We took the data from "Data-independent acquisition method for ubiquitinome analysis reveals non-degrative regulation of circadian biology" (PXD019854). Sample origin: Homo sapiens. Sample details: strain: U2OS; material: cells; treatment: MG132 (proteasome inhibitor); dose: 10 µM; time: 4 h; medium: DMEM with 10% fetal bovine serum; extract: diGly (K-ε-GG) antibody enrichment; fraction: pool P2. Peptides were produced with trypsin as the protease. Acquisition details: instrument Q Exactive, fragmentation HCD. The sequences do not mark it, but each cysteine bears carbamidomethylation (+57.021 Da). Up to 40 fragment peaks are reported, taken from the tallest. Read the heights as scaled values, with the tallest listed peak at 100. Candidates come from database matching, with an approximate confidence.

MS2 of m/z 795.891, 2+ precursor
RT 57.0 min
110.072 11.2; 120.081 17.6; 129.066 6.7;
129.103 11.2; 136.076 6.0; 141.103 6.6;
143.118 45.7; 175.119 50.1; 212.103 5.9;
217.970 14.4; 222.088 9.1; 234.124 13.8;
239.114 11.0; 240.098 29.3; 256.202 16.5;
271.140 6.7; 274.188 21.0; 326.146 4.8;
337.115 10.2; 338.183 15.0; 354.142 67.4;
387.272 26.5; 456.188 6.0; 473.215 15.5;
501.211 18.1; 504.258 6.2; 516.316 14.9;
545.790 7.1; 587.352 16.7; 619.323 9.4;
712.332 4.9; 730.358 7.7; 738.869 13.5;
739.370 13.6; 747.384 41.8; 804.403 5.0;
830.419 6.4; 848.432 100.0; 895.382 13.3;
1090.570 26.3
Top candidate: [-17.0265]-QQNFK[+114.0429]TCAELVR - 99%
Elemental formula: C67H107N21O22S
Explained intensity: 70%
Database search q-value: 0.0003
Protein: Deaminated glutathione amidase (NIT1, Q86X76)
Position in protein: 61-72
Taxon: Homo sapiens
Residues whose order the peaks leave open: Q1-Q2
Peak labels:
175.119 y1 +R
274.188 y2 +V
387.272 y3 +L
516.316 y4 +E
587.352 y5 +A
747.384 y6 +C
848.432 y7 +T
1090.570 y8 +K[+114.0429]
545.790 y8^2+
619.323 y9^2+ +F
240.098 b2 +[-17.0265]-QQ
354.142 b3 +N
501.211 b4 +F
730.358 y6-NH3
830.419 y7-H2O
222.088 b2-H2O
337.115 b3-NH3
212.103 a2
326.146 a3
473.215 a4
504.258 int NFK[+114.0429]
120.081 imm. F